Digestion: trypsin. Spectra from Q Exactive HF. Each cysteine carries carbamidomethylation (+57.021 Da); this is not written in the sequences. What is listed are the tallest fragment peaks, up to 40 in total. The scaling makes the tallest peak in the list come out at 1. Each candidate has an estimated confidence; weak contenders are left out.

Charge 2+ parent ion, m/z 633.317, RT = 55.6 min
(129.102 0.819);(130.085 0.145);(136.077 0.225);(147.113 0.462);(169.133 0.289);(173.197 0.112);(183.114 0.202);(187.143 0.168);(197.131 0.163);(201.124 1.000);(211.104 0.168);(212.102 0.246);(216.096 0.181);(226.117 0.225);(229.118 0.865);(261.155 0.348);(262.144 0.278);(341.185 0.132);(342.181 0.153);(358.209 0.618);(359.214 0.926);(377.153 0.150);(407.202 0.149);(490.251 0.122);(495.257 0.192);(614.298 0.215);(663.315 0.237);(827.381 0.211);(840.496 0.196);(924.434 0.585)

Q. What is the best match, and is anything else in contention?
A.
* EVIPSSYLDDK (confidence 99%)

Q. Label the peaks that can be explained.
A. 147.11 y1, 490.25 y4, 827.38 y7, 924.43 y8, 229.12 b2, 129.10 y1-H2O, 130.09 y1-NH3, 201.12 a2, 136.08 Imm-Y

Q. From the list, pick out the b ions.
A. b2.

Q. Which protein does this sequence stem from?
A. S-adenosylmethionine synthase (metK, Q97RN9), residues 222 to 232.